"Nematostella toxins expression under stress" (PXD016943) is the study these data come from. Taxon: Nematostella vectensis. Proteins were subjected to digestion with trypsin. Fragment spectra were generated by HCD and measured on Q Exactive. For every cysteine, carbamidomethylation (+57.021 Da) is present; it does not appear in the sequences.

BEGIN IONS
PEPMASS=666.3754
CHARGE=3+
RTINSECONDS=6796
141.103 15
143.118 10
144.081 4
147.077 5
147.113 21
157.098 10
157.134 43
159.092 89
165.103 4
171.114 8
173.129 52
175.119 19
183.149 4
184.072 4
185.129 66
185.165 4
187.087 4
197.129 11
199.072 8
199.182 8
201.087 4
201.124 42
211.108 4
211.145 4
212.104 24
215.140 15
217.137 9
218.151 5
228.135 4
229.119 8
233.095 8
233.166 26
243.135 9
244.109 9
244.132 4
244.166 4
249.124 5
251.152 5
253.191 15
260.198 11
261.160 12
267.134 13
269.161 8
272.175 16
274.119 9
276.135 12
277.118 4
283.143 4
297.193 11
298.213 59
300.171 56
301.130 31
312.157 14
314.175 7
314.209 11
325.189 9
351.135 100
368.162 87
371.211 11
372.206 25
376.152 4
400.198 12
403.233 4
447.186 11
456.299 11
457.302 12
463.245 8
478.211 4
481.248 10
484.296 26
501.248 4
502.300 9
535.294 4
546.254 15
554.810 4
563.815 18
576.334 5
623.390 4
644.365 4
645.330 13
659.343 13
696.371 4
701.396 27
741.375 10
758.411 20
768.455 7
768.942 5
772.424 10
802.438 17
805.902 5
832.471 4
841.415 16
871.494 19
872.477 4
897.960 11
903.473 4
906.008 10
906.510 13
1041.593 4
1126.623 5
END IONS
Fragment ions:
y1: 147.113
y2: 218.151
y7: 701.396
y8: 802.438
y12: 1126.623
y12(2+): 563.815
b2: 197.129
b5: 546.254
b6: 645.330
b7: 758.411
b8: 871.494
y2-17: 201.124
y3-17: 314.209
y6-17(2+): 314.175
y12-18(2+): 554.810
Best hit: VPYDAVILPGGLTGAQNLAK
Assignment confidence: firm, 99%
Bonds covered: 9 of 19
Taxon: Nematostella vectensis
Order not fixed by the main ion series: V1-P2, Y3-A5, P9-L12, G14-L18